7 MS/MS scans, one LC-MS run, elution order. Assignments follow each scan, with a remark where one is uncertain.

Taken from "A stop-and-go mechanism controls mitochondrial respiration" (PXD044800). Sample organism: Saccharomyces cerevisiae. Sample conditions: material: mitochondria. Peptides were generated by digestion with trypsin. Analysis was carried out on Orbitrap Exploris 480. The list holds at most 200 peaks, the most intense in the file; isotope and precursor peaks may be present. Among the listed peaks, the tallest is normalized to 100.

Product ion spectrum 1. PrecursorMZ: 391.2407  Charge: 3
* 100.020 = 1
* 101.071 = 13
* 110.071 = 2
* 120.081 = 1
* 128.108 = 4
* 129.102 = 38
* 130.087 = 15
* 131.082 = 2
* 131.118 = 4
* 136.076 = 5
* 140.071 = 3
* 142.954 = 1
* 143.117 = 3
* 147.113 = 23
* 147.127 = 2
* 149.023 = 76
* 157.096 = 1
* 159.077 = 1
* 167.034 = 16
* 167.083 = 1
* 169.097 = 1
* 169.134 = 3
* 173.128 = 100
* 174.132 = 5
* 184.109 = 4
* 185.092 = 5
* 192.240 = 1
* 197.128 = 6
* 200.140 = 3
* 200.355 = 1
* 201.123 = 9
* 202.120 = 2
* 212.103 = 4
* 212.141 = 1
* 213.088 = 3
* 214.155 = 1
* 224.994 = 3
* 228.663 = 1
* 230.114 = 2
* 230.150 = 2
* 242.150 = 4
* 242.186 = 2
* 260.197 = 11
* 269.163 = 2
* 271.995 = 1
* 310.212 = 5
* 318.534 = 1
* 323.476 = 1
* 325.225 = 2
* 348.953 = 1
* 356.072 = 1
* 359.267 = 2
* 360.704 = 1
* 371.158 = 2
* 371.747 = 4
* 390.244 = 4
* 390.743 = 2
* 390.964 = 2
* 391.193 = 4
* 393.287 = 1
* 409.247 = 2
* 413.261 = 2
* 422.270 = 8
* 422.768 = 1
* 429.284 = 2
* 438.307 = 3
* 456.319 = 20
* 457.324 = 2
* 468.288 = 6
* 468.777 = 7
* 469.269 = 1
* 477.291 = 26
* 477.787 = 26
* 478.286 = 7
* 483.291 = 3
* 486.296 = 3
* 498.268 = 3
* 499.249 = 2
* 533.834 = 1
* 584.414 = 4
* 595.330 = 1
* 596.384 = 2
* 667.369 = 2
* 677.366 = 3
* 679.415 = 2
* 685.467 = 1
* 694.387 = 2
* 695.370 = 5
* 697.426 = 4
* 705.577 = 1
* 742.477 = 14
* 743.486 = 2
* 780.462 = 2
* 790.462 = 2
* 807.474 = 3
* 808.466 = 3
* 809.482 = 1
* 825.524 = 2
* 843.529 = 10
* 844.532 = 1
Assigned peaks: y1 = 147.113, y2 = 260.197, y3 = 359.267, y4 = 456.319, y4²⁺ = 228.663, y5 = 584.414, y6 = 685.467, y7 = 742.477, y7²⁺ = 371.747, y8 = 843.529, y8²⁺ = 422.270, y9²⁺ = 486.296, b2 = 201.123, y1-H2O = 129.102, y1-NH3 = 130.087, y2-H2O = 242.186, y4-H2O = 438.307, y8-H2O = 825.524, y8-H2O²⁺ = 413.261, y9-H2O²⁺ = 477.291, y9-NH3²⁺ = 477.787, y10-H2O²⁺ = 533.834, a2 = 173.128, internal TG-CO = 131.082, internal TG = 159.077, internal PV-CO = 169.134, internal PV = 197.128, internal QT-CO = 202.120, internal QT-H2O = 212.103, internal TK-H2O = 212.141, internal LQ-CO = 214.155, internal QT = 230.114, internal TK = 230.150, internal LQ = 242.150, internal PVL = 310.212, internal KPV = 325.225, imm. Q = 101.071, a2+i = 174.132, y8²⁺+i = 422.768, y4+i = 457.324, y9-NH3²⁺+i = 478.286, y7+i = 743.486, y8+i = 844.532
Top candidate: SLQTGTKPVLK (very strong, 99%)

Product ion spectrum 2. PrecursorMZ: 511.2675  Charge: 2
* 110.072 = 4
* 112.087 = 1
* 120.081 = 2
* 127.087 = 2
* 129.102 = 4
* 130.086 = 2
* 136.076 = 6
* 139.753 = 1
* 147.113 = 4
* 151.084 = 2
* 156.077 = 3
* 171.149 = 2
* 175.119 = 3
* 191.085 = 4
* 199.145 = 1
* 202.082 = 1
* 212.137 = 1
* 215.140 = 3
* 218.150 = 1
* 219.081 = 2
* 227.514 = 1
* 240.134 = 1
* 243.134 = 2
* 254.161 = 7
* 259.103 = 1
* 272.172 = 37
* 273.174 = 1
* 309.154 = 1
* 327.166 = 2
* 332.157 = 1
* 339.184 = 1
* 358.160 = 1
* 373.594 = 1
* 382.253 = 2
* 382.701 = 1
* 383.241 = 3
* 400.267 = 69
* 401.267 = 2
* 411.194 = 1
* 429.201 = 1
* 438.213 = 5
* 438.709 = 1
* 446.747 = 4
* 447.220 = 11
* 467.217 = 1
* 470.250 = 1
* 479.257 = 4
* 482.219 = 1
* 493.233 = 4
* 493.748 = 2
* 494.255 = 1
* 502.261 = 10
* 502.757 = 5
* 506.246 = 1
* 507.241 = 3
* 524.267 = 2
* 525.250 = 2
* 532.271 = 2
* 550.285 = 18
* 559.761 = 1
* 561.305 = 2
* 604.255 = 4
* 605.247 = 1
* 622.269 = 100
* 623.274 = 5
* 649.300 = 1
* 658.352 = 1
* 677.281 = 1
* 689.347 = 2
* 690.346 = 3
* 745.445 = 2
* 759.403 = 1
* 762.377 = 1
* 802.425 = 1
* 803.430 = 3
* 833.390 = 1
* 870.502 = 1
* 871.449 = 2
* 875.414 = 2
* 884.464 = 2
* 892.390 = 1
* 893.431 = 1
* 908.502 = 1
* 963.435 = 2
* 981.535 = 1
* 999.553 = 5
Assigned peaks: y1 = 147.113, y3 = 400.267, y7²⁺ = 446.747, b2 = 243.134, b4 = 507.241, b5 = 622.269, b7 = 875.414, b7²⁺ = 438.213, y1-H2O = 129.102, y1-NH3 = 130.086, y3-H2O = 382.253, y3-NH3 = 383.241, y6-NH3 = 762.377, b5-H2O = 604.255, a2 = 215.140, prec-H2O²⁺ = 502.261, internal PR = 254.161, imm. R-NH3 = 112.087, y3+i = 401.267, b5+i = 623.274
Top candidate: ELIEDPRK and a sodium ion in place of a proton (+21.982 Da), position not fixed by the fragments (strong, 90%)

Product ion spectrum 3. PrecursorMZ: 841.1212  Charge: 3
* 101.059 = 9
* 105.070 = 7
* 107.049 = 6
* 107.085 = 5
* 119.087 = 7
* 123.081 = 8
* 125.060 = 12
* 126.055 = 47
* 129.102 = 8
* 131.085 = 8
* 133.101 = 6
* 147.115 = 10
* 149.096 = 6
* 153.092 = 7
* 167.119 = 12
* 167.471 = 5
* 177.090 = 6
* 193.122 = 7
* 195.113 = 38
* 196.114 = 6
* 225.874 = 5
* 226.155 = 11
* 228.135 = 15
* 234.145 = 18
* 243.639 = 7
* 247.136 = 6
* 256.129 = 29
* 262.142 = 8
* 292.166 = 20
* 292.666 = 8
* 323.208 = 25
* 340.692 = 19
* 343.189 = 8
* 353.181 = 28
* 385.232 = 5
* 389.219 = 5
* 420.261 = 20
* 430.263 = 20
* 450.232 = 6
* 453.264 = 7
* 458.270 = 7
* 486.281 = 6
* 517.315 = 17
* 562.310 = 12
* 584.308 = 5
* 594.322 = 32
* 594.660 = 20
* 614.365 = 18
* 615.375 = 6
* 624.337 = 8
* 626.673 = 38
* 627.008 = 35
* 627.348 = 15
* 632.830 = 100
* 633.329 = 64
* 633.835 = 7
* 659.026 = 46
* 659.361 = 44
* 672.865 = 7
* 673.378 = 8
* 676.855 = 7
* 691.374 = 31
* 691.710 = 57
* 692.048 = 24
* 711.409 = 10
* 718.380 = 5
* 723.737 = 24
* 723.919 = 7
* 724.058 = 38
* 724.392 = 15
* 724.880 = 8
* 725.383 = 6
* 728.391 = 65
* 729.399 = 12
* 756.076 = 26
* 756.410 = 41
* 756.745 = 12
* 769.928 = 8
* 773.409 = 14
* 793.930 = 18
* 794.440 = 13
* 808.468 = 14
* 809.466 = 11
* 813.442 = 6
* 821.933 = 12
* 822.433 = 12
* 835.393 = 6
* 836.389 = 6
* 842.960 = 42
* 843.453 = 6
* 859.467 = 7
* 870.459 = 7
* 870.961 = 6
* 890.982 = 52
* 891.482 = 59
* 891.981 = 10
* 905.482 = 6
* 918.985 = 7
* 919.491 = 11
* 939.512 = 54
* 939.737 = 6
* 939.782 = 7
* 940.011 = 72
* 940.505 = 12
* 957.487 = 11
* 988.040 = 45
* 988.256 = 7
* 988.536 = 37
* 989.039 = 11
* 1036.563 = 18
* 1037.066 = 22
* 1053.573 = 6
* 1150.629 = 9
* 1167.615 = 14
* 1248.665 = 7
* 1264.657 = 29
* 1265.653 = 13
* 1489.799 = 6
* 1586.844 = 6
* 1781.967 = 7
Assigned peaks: y1 = 147.115, y2 = 234.145, y4 = 430.263, y7 = 728.391, y11 = 1167.615, y11²⁺ = 584.308, y12 = 1264.657, y12²⁺ = 632.830, y14 = 1489.799, y15 = 1586.844, y15²⁺ = 793.930, y17²⁺ = 890.982, y18²⁺ = 939.512, y19²⁺ = 988.040, y20²⁺ = 1036.563, y22³⁺ = 756.076, b2 = 256.129, b3 = 353.181, b4 = 450.232, y1-H2O = 129.102, a2 = 228.135, internal PPP = 292.166, internal PPK = 323.208, internal PPPP = 389.219, internal PPPK = 420.261, internal PPPPK = 517.315, internal PPPPPK = 614.365, y12²⁺+i = 633.329, y12²⁺+2i = 633.835, y7+i = 729.399, y22³⁺+i = 756.410, y22³⁺+2i = 756.745, y17²⁺+i = 891.482, y17²⁺+2i = 891.981, y18²⁺+i = 940.011, y18²⁺+2i = 940.505, y19²⁺+i = 988.536, y19²⁺+2i = 989.039, y20²⁺+i = 1037.066, y12+i = 1265.653
Top candidate: (+27.99)-NIPPPPPPPPPKPPLNDPSNPVSK (moderate, 80%)

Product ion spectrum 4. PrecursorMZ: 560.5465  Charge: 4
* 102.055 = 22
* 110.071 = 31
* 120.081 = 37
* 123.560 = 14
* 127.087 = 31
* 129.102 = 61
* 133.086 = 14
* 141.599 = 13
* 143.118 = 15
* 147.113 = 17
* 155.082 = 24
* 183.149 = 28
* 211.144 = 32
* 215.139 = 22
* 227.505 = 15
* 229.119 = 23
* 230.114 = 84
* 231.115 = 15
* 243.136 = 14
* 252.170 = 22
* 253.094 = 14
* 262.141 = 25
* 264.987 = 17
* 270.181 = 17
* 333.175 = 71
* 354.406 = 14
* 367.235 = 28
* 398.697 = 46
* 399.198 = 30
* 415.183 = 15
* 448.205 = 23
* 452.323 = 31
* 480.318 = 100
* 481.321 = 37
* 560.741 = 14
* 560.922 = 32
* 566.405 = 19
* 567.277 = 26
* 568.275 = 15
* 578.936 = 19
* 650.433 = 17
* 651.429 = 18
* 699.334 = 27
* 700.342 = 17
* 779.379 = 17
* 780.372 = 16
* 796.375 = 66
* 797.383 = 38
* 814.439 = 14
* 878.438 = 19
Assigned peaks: y2 = 230.114, y6 = 699.334, y7 = 796.375, y7²⁺ = 398.697, b2 = 270.181, b3 = 367.235, b4 = 480.318, b6 = 650.433, b2-H2O = 252.170, a1 = 129.102, a4 = 452.323, internal GP-CO = 127.087, internal GP = 155.082, internal IP-CO = 183.149, internal IP = 211.144, internal TL = 215.139, internal LE = 243.136, internal DH = 253.094, internal PPEDK = 567.277, imm. E = 102.055, imm. H = 110.071, y2+i = 231.115, y7²⁺+i = 399.198, b4+i = 481.321, internal PPEDK+i = 568.275, y6+i = 700.342, y7+i = 797.383
Top candidate: (+27.99)-KIPLLGPTLEDHTPPEDKPN (very weak, 25%); K(+27.99)IPLLGPTLEDHTPPEDKPN (very weak, 5%)
Same sequence; the site is what is uncertain.

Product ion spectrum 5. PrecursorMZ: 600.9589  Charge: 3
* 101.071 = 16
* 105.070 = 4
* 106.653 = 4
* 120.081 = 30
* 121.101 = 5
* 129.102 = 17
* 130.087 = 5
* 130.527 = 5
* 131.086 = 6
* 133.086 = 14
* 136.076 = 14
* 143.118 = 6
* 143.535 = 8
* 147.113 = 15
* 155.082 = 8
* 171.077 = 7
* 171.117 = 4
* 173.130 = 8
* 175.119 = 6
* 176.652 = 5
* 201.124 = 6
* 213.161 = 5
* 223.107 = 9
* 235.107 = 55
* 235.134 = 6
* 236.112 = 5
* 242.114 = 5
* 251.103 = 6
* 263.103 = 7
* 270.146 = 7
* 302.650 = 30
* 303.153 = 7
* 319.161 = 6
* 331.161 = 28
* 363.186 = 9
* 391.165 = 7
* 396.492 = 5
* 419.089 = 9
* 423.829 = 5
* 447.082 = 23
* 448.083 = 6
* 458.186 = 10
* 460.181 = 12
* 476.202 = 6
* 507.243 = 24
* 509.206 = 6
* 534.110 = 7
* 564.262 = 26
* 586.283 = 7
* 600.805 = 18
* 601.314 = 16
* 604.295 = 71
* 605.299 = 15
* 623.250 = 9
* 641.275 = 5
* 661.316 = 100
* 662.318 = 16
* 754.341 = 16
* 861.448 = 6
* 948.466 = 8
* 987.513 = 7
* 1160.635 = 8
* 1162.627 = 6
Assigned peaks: y1 = 147.113, y2 = 319.161, y4 = 507.243, y5 = 564.262, y6 = 661.316, y6²⁺ = 331.161, y9 = 948.466, y11 = 1160.635, b2 = 263.103, b3 = 391.165, b6 = 754.341, y1-H2O = 129.102, y1-NH3 = 130.087, b4-H2O = 460.181, b5-H2O = 623.250, a2 = 235.107, internal PG = 155.082, internal SL-CO = 173.130, internal SL = 201.124, internal IV = 213.161, internal SY-CO = 223.107, internal PGS = 242.114, internal SY = 251.103, imm. Q = 101.071, imm. F = 120.081, imm. Y = 136.076, a2+i = 236.112, y6+i = 662.318
Top candidate: DFQSYIVSSLPGSTD(+57.02)K (moderate, 70%)

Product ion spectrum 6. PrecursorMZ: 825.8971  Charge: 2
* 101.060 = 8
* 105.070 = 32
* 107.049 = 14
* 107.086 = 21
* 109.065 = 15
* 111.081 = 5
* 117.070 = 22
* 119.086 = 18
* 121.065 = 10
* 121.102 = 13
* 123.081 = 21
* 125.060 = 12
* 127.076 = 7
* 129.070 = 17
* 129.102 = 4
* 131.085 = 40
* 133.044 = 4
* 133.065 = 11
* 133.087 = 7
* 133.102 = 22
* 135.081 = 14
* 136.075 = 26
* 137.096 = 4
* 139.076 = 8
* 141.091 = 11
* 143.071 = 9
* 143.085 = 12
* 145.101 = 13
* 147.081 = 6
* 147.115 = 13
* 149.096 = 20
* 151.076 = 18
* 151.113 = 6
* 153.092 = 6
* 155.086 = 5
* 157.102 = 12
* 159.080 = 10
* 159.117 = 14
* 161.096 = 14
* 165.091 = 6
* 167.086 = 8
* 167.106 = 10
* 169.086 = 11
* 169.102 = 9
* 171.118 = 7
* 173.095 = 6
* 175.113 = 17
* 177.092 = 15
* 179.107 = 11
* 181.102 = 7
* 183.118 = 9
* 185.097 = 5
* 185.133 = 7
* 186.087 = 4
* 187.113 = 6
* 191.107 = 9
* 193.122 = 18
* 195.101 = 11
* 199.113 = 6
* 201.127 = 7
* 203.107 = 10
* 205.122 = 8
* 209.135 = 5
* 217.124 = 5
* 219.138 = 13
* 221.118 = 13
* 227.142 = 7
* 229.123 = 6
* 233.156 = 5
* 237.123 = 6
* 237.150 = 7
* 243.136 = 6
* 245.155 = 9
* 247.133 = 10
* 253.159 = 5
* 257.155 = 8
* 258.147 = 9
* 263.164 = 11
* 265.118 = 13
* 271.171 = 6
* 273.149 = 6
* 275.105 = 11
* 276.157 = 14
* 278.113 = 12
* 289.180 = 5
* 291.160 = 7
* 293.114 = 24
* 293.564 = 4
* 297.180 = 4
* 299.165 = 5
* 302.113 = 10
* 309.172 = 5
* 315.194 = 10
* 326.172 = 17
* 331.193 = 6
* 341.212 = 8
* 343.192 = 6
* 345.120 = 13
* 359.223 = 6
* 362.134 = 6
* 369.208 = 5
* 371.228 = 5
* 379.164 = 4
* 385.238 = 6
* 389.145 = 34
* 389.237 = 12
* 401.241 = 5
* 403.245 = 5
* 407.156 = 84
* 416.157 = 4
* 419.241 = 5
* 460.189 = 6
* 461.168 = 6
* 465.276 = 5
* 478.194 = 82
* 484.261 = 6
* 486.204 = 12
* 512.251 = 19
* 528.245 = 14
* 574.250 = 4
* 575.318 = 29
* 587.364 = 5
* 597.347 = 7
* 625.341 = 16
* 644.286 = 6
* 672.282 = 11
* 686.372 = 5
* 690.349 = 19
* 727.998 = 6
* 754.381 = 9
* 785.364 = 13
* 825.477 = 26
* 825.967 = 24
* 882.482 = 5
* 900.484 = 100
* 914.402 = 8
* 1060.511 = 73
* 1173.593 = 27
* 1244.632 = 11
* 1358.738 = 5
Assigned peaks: y1 = 147.115, y2 = 276.157, y3 = 389.237, y4 = 575.318, y5 = 690.349, y7 = 900.484, y8 = 1060.511, y9 = 1173.593, y10 = 1244.632, b2 = 293.114, b3 = 407.156, b4 = 478.194, y1-H2O = 129.102, y2-H2O = 258.147, y3-H2O = 371.228, y7-H2O = 882.482, b2-H2O = 275.105, b3-H2O = 389.145, b4-H2O = 460.189, b4-NH3 = 461.168, b5-NH3 = 574.250, a2 = 265.118, a3 = 379.164, internal PLD = 326.172, internal LC(+57.02)PL = 484.261, internal C(+57.02)PLD = 486.204, internal PLDW = 512.251, internal PLDWIE = 754.381, imm. C(cam) = 133.044, imm. Y = 136.075
Top candidate: (+27.99)-TYNALC(+57.02)PLDWIEK (strong, 85%)

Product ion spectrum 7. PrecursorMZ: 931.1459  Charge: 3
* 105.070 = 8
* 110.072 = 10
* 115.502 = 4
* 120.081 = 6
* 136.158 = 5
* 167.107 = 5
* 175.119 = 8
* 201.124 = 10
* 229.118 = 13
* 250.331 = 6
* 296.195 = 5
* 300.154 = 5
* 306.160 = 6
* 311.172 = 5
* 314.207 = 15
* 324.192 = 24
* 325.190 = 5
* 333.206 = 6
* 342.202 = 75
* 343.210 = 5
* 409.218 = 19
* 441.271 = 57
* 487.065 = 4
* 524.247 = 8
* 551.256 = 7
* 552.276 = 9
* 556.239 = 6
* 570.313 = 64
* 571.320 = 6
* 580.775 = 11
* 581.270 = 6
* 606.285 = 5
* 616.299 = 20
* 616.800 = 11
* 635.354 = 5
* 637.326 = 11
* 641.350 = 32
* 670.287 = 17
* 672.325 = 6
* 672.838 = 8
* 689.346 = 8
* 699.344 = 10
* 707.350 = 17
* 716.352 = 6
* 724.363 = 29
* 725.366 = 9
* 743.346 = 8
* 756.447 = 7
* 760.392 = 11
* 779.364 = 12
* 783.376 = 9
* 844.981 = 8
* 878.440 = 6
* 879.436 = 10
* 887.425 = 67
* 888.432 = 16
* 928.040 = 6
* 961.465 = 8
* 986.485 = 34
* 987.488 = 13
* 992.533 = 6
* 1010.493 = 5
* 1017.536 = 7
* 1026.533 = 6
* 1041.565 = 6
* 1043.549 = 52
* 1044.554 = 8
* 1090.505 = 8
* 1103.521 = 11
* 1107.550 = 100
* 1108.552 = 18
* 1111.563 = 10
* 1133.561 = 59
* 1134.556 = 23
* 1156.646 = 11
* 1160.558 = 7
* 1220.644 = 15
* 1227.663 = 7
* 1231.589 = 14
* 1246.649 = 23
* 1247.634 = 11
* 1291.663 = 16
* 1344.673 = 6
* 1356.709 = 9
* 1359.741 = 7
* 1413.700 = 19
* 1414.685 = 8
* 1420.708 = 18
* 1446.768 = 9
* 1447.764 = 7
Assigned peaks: y1 = 175.119, y3 = 409.218, y4 = 524.247, y5 = 637.326, y6 = 724.363, y7 = 887.425, y8 = 986.485, y9 = 1133.561, y10 = 1246.649, y11 = 1359.741, y12 = 1446.768, b6 = 689.346, b7 = 760.392, b10 = 961.465, b12 = 1103.521, b13 = 1160.558, b14 = 1231.589, b15 = 1344.673, y6-NH3 = 707.350, y25-NH3²⁺ = 1220.644, b6-NH3 = 672.325, b7-NH3 = 743.346, b16-H2O = 1413.700, b16-NH3 = 1414.685, a2 = 306.160, internal LSL-H2O = 296.195, internal LSL = 314.207, imm. F = 120.081, y6+i = 725.366, y7+i = 888.432, y8+i = 987.488, y9+i = 1134.556, y12+i = 1447.764
Top candidate: WFAGNLASGGAAGALSLLFVYSLDYAR isolated at M+1 (very strong, 99%)